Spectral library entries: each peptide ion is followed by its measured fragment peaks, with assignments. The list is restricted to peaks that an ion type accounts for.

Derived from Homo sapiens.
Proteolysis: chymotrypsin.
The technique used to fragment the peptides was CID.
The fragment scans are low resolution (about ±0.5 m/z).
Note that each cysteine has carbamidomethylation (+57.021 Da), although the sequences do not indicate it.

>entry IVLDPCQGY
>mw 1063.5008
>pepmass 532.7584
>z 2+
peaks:
pico m/z 213.18, int. 10 [b2]
pico m/z 239.07, int. 11 [y2]
pico m/z 326.21, int. 9 [b3]
pico m/z 441.23, int. 92 [b4]
pico m/z 442.20, int. 15 [b4 isotope]
pico m/z 520.38, int. 8 [b5-H2O]
pico m/z 523.63, int. 51 [precursor-H2O^2]
pico m/z 624.25, int. 100 [y5]
pico m/z 625.26, int. 17 [y5 isotope]
pico m/z 698.35, int. 11 [b6]
pico m/z 739.32, int. 20 [y6]
pico m/z 826.43, int. 23 [b7]
pico m/z 883.46, int. 16 [b8]
pico m/z 951.47, int. 9 [y8]
END
How sure: 99%

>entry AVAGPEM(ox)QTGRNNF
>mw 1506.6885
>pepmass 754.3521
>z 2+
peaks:
pico m/z 605.35, int. 31 [y10^2]
pico m/z 607.28, int. 25 [y5]
pico m/z 633.92, int. 99 [y11^2]
pico m/z 669.38, int. 100 [y12^2]
pico m/z 672.04, int. 72 [b13^2 or b7]
pico m/z 708.31, int. 30 [y6]
pico m/z 745.22, int. 83 [precursor-H2O^2]
END
How sure: 98%

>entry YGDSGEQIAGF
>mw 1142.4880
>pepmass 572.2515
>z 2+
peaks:
pico m/z 166.10, int. 10 [y1]
pico m/z 223.19, int. 40 [y2]
pico m/z 294.18, int. 27 [y3]
pico m/z 389.21, int. 8 [y4-H2O]
pico m/z 407.28, int. 26 [y4]
pico m/z 518.42, int. 8 [y5-NH3]
pico m/z 535.24, int. 49 [y5]
pico m/z 536.22, int. 11 [y5 isotope]
pico m/z 563.10, int. 51 [precursor-H2O^2]
pico m/z 609.29, int. 41 [b6]
pico m/z 737.29, int. 31 [b7]
pico m/z 850.35, int. 63 [b8]
pico m/z 851.36, int. 14 [b8 isotope]
pico m/z 921.39, int. 100 [b9]
pico m/z 922.39, int. 27 [b9 isotope]
pico m/z 978.37, int. 36 [b10]
pico m/z 979.35, int. 10 [b10 isotope]
END
How sure: 99%

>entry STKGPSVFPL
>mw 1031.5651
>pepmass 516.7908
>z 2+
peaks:
pico m/z 189.22, int. 3 [b2]
pico m/z 229.16, int. 54 [y2]
pico m/z 376.23, int. 37 [y3]
pico m/z 377.09, int. 6 [y3 isotope]
pico m/z 422.81, int. 5 [y8^2]
pico m/z 451.33, int. 15 [b9^2]
pico m/z 507.87, int. 54 [precursor-H2O^2]
pico m/z 639.32, int. 2 [b7-H2O]
pico m/z 657.35, int. 39 [b7]
pico m/z 658.36, int. 8 [b7 isotope]
pico m/z 716.43, int. 8 [y7]
pico m/z 717.40, int. 2 [y7 isotope]
pico m/z 786.41, int. 6 [b8-H2O]
pico m/z 804.44, int. 100 [b8]
pico m/z 805.43, int. 20 [b8 isotope]
pico m/z 844.53, int. 18 [y8]
pico m/z 845.57, int. 4 [y8 isotope]
END
How sure: 99%